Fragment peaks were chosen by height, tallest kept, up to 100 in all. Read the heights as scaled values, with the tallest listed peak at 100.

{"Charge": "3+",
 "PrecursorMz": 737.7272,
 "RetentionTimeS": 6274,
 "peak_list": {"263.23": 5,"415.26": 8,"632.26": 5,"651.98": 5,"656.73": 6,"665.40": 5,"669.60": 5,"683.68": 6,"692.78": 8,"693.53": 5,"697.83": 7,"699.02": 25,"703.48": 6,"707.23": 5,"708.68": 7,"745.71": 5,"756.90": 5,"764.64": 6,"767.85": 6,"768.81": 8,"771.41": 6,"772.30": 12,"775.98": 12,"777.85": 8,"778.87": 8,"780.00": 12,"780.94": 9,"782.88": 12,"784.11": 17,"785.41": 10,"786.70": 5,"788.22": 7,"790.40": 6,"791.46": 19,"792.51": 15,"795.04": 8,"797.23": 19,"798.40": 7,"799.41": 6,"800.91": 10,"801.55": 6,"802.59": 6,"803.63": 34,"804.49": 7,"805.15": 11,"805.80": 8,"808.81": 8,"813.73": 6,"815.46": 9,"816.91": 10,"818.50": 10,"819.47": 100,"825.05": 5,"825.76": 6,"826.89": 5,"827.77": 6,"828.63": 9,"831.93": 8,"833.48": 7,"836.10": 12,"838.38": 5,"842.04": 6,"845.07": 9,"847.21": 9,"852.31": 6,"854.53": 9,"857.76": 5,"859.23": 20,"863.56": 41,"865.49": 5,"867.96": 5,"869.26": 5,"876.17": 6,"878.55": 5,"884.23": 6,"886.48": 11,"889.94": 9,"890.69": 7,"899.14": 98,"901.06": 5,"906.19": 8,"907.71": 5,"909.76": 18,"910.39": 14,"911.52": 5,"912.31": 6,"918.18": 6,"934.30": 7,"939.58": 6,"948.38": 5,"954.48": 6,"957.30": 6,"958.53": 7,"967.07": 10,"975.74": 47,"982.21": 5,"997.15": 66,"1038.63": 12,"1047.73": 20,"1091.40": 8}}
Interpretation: DEVEFSHLSKLNLAAAAPVTV
Confidence: 0.99
Molecular formula: C99H159N25O32 | Precursor error: +0.7 ppm | Matched intensity: 24% | Cleavages seen: 6 of 20 | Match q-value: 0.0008 | Observed mass: 2210.160 Da | Residues whose order the peaks leave open: D1-S6, H7-L8, S9-A16, P18-V19
Fragment matches:
899.14  b17++
997.15  b19++
863.56  b16++
1047.73  b20++
1038.63  b20-H2O++
854.53  b16-H2O++
889.94  b17-H2O++
415.26  y4+
957.30  b8+
707.23  b6+

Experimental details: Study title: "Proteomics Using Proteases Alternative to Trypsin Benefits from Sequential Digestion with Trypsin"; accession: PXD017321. Species of origin: Schizosaccharomyces pombe OY26. Experimental condition: strain: oy26; material: whole cell lysate; extract: in-gel digest with AspN. Digestion of the proteins employed Asp-N. The mass spectrometer used was LTQ Orbitrap Elite, with CID as the fragmentation method. Low-resolution MS/MS; allow 0.5 m/z on fragment masses.